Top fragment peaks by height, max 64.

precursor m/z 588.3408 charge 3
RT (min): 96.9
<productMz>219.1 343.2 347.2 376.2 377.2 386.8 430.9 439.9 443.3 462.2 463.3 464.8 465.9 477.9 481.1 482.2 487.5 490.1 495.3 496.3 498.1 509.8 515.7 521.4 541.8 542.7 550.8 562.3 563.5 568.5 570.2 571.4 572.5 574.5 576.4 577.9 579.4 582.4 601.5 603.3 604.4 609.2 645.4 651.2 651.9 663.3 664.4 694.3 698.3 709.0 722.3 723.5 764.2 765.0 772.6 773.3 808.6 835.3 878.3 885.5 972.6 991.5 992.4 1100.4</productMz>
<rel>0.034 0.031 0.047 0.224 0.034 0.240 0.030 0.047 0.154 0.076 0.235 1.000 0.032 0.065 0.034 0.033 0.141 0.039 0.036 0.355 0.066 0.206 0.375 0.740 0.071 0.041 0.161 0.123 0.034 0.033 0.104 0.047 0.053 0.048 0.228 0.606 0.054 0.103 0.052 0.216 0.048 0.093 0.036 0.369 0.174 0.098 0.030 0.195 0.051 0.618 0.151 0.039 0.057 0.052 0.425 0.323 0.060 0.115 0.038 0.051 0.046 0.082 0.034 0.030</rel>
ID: FAQDFLIRPIGEK(tmt)
Reliability: confident, 99%
Could also be: none
Modifications: a TMT 6/10/11-plex tag on K13
Mass error: +1.4 ppm
Bond coverage: 10 of 12
Neutral mass: 1762.001 Da
Residues whose order the peaks leave open: P9-I10, G11-E12
Ions assigned: b_2+ (219.1); b_3+ (347.2); y_1+ (376.2); y_1+ 13C (377.2); y_5++ (386.8); b_4+ (462.2); y_6++ (464.8); b_8-H2O++ (487.5); b_8++ (496.3); y_11+++ (515.7); y_7++ (521.4); y_3+ (562.3); y_3+ 13C (563.5); y_8++ (577.9); p-H2O+++ (582.4); b_10++ (601.5); b_5+ (609.2); y_9++ (651.2); b_12++ (694.3); y_10++ (709.0); b_6+ (722.3); b_6+ 13C (723.5); y_11++ (773.3); y_12++ (808.6); b_7+ (835.3); b_8+ (991.5); b_8+ 13C (992.4)

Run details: The sample originates from Homo sapiens. Sample conditions: strain: SH-SY5Y; material: cell lysate; extract: streptavidin enrichment of probe-labelled proteins. The proteins had been digested by trypsin. MS/MS on Orbitrap Fusion Lumos, fragmentation by CID. Fragment masses are of low resolution, good to about 0.5 m/z.